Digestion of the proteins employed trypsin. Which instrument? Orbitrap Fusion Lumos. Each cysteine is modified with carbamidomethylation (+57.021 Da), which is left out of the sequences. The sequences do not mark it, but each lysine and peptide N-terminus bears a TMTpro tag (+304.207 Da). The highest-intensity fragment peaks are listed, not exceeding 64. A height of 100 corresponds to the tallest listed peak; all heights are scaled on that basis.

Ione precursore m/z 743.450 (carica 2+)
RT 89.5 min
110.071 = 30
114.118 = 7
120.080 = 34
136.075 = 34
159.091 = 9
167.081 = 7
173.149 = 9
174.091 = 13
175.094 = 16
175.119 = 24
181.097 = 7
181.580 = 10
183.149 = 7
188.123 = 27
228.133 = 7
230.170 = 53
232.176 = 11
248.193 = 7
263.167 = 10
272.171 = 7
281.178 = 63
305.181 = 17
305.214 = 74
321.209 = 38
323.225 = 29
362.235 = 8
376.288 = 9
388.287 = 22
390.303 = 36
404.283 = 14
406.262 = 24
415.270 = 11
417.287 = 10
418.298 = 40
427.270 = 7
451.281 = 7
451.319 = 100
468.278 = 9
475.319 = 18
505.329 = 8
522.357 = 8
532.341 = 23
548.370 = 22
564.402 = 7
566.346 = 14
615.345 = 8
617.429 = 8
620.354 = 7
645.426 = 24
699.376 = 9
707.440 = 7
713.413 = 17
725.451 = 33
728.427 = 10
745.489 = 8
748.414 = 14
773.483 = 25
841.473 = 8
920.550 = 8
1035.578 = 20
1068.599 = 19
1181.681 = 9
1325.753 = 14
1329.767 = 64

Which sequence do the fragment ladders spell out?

The precursor m/z of 743.450 at charge 2+ translates to a neutral mass of 1484.885 Da.

Stepping through the y ions from the C-terminus, beginning from water plus a proton (19.018):
y1 451.319: +432.301 = K(+304.21)
y2 566.346: +115.027 = D
y3 713.413: +147.067 = F
y4 841.473: +128.060 = Q
y 1068.599: +227.126 = maybe A + R, or L/I + N, or Q + V; order not shown
Spacing between the final y ion and MH+: 417.29 = L/I with the terminal +304.21

The b-ion series, read from the N-terminus, with a start of 1.007 (one proton):
b1 418.298: +417.291 = L/I with the terminal +304.21
b2 475.319: +57.021 = G
b3 532.341: +57.022 = G
b4 645.426: +113.085 = L/I
b5 773.483: +128.057 = Q
b6 920.550: +147.067 = F
b7 1035.578: +115.028 = D
Delta (MH+ - H2O - last b): 432.30 = K(+304.21)

The matched sequence, LGGLQFDK, has a theoretical mass of 1484.885 Da. These steps cannot tell L from I.

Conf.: 99%
Peak labels: 451.32 -> y1; 305.21 -> cleaved tag; 418.30 -> b1; 390.30 -> a1; 120.08 -> imm(F); 773.48 -> b5; 645.43 -> b4; 532.34 -> b3; 1035.58 -> b7; 1068.60 -> y7; 475.32 -> b2; 713.41 -> y3; 566.35 -> y2; 745.49 -> a5; 841.47 -> y4; 617.43 -> a4; 920.55 -> b6; 228.13 -> internal GGL